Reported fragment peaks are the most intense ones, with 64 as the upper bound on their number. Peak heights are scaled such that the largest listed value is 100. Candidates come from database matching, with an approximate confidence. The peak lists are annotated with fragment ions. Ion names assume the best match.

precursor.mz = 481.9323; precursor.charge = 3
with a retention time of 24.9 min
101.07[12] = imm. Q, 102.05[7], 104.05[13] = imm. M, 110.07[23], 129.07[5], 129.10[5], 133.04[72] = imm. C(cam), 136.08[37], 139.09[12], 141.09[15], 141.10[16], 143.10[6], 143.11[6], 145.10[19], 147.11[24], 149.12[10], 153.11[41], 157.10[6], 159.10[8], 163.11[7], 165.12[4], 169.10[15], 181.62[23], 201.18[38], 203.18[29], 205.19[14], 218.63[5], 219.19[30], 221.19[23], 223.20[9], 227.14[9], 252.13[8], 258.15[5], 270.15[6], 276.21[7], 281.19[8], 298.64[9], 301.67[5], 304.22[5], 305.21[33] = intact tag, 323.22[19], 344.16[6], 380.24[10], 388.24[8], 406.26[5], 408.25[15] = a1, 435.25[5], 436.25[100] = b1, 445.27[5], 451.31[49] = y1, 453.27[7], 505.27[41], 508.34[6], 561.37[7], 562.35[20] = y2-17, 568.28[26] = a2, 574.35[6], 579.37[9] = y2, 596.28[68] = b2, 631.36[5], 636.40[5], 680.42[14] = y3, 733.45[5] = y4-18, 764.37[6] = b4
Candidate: [iTRAQ8plex]-MC[Carbamidomethyl]PATQK[iTRAQ8plex]
ID confidence: 0.98
Share of listed intensity explained: 41%
Bond coverage: 5 of 6
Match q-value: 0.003

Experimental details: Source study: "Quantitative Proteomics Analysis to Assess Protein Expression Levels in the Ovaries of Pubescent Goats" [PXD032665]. Sample: Capra hircus. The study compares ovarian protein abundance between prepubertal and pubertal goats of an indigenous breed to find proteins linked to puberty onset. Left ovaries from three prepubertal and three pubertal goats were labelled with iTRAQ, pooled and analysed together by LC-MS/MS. Sample details: strain: Anhui white goat; material: ovary; itraq mix: prepubertal and pubertal ovaries. Protease used: trypsin. MS used: Q Exactive HF.